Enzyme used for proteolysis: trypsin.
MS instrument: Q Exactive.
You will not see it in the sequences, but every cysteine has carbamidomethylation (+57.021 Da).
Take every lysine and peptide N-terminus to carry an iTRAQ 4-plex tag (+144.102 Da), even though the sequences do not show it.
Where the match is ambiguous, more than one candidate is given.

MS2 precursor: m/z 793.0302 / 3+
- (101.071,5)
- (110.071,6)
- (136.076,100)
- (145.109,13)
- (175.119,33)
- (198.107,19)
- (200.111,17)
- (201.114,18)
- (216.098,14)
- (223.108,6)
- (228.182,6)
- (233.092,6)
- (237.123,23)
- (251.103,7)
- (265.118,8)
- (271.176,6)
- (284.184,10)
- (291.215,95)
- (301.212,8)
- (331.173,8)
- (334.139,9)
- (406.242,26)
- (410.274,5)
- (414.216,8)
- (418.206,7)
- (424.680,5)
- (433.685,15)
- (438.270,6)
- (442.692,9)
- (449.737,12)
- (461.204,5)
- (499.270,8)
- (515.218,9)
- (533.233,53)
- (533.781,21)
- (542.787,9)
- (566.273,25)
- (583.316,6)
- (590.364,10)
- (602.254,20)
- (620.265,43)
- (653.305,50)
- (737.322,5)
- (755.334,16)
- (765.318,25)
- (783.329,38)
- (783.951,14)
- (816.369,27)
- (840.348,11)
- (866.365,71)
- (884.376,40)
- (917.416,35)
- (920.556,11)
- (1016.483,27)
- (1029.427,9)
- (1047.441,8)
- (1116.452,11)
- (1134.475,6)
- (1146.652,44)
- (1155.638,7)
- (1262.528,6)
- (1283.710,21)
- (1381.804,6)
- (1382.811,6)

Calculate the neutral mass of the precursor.
Mass (neutral) 2376.069 Da, computed as (m/z − 1.00728) × 3.

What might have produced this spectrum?
GESDSYTYSQVVTYSCDK
Match confidence: 99%

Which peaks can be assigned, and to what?
136.076 is imm Y, 291.215 is y1, 866.365 is b7-H2O, 533.233 is b4, 653.305 is y4, 620.265 is b5, 884.376 is b7, 783.329 is b6, 917.416 is y6, 1016.483 is y7, 816.369 is y5, 406.242 is y2, 765.318 is b6-H2O, 566.273 is y3, 237.123 is internal YT-CO, 602.254 is b5-H2O, 755.334 is a6, 216.098 is internal SQ, 145.109 is whole tag, 1116.452 is b9-H2O, 1029.427 is b8-H2O, 515.218 is b4-H2O, 331.173 is b2, 1047.441 is b8, 265.118 is internal YT, 418.206 is b3, 251.103 is internal SY, 1262.528 is b10, 223.108 is internal SY-CO, 1134.475 is b9, 233.092 is internal SY-H2O, 101.071 is imm Q